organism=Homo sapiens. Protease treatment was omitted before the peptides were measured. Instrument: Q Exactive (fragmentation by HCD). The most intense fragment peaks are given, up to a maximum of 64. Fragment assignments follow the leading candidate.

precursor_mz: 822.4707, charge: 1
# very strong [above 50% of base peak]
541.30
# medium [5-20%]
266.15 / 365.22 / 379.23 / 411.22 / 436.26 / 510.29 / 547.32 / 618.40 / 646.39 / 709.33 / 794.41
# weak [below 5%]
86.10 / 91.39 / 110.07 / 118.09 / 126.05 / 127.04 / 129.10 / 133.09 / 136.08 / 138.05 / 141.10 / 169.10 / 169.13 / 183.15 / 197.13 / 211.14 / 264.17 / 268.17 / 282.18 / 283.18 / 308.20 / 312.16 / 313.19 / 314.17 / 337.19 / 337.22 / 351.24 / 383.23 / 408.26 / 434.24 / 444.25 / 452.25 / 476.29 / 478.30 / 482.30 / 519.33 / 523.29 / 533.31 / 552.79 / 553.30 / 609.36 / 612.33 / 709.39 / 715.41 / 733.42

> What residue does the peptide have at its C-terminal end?
Alanine, symbol A.

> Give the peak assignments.
444.25 y5 | 541.30 y6 +P | 612.33 y7 +A | 709.39 y8 +P | 211.14 b2 +LP | 282.18 b3 +A | 379.23 b4 +P | 476.29 b5 +P | 547.32 b6 +A | 646.39 b7 +V | 733.42 b8 +S | 523.29 y6-H2O | 715.41 b8-H2O | 183.15 a2 | 351.24 a4 | 519.33 a6 | 618.40 a7 | 141.10 int PA-CO | 169.10 int PA | 266.15 int PAP | 268.17 int PAV | 337.19 int APPA | 365.22 int PPAV | 434.24 int PAPPA | 452.25 int PPAVS | 533.31 int PAPPAV | 86.10 imm L/I

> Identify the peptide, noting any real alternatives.
LPAPPAVSA
Assignment confidence: 99%

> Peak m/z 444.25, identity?
The m/z 444.25 peak is y5, meaning the last 5 residues (PAVSA), charge 1+.